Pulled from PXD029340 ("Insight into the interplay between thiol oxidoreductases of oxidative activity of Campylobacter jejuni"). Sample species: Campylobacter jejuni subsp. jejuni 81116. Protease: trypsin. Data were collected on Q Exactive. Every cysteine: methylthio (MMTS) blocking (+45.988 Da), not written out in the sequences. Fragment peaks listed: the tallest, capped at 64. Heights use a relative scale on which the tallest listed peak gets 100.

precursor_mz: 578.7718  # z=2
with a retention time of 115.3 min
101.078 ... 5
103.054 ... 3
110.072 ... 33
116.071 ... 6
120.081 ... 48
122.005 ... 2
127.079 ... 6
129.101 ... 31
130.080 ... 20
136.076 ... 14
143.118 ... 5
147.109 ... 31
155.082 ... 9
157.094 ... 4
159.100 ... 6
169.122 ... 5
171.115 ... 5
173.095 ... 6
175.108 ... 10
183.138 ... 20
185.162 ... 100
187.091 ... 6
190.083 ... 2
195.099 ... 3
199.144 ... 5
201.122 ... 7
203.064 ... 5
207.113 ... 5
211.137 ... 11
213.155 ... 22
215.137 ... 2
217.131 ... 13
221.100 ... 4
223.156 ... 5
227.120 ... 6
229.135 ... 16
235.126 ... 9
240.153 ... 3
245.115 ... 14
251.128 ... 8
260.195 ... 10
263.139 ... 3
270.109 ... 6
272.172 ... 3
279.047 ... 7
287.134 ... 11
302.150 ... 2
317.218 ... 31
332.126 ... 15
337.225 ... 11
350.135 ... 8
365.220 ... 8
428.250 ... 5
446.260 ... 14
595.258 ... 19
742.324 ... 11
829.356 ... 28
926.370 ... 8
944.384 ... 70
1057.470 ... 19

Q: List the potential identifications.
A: VLDSFCEGLK - firm

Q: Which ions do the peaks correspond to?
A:
  260.195 y2
  317.218 y3
  446.260 y4
  595.258 y5
  742.324 y6
  829.356 y7
  944.384 y8
  1057.470 y9
  129.101 y1-H2O
  428.250 y4-H2O
  926.370 y8-H2O
  185.162 a2
  203.064 internal-DS
  279.047 internal-CE
  332.126 internal-DSF-H2O
  350.135 internal-DSF
  120.081 immonium F

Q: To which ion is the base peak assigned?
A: It is a2 at m/z 185.162: the first 2 residues (VL), charge 1+, minus CO.

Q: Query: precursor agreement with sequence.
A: With a calculated m/z of 578.7725, the error comes to -1.2 ppm.